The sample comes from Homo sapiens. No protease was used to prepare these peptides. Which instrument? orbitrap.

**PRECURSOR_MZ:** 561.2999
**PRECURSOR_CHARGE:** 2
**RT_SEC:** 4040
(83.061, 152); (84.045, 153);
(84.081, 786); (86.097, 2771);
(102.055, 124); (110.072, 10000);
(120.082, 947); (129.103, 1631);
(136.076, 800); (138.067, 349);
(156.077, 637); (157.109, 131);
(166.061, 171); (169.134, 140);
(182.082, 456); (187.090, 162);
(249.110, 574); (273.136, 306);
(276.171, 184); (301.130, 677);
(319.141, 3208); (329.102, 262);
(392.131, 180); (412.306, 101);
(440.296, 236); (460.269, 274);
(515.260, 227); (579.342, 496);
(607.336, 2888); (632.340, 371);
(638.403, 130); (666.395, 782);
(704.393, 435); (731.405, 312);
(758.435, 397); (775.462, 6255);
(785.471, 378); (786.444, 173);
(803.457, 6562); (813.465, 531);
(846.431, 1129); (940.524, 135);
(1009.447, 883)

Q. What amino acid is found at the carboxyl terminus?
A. Tyrosine (Y)

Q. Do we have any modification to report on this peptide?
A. No, none.

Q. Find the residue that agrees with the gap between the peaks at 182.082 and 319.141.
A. Observed difference: 137.059. Matching residue: histidine (H). Residue mass: 137.059.

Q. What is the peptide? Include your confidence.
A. RVFGFPVHY - secure

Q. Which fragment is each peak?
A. 110.072 is immonium H, 120.082 is immonium F, 136.076 is immonium Y, 182.082 is y1, 301.130 is y2-H2O, 319.141 is y2, 460.269 is b4, 515.260 is y4, 579.342 is a5, 607.336 is b5, 704.393 is b6, 775.462 is a7, 786.444 is b7-NH3, 803.457 is b7, 940.524 is b8

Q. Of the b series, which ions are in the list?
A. b4, b5, b6, b7 and b8.

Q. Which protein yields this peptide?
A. DNA (cytosine-5)-methyltransferase 3A (DNMT3A, Q9Y6K1), residues 866 to 874.

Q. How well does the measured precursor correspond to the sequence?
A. The expected m/z is 561.2982, making the error +3.1 ppm.

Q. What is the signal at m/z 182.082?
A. m/z 182.082 is labelled y1, which refers to the last residue (Y), charge 1+.